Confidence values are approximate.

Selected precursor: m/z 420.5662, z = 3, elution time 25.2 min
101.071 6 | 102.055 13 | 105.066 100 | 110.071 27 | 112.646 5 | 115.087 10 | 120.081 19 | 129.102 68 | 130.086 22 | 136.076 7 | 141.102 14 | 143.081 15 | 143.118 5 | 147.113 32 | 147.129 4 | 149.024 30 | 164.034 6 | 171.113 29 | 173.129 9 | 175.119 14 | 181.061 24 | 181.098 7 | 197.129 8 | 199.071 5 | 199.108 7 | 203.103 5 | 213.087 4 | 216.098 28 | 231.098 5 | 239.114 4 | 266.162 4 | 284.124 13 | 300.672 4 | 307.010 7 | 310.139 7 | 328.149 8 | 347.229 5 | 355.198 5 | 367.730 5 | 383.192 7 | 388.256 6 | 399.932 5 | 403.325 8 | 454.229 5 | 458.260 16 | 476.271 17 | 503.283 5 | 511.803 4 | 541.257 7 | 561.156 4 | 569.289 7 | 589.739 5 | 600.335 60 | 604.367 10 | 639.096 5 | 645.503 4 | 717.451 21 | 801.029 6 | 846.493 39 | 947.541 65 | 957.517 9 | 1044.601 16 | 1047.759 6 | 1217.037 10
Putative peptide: SQPTELKESIK, probability 99%
Calculated mass: 1258.6769 Da; Backbone bonds with an ion: 8 of 10; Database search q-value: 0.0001; Precursor neutral mass: 1258.677 Da; Stretches of unproven order: S1-Q2, S9-I10
Fragment ions: 101.07 is imm Q, 102.06 is imm E, 129.10 is y1-18, 130.09 is y1-17, 147.11 is y1, 199.07 is b2-17, 216.10 is b2, 310.14 is PTE-18 internal, 328.15 is PTE internal, 347.23 is y3, 458.26 is y4-18, 476.27 is y4, 604.37 is y5, 717.45 is y6, 846.49 is y7, 947.54 is y8, 1044.60 is y9
Probable co-eluting peptide: AAVPDAVAK (2+, m/z 421.24): 143.08 is b2, 388.26 is y4, 454.23 is b5, 503.28 is y5, 600.34 is y6

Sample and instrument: Source organism: Schistosoma mansoni. Recorded for this sample: material: esophageal fragment; time: adult, 45 days after mouse infection. The digestion used trypsin.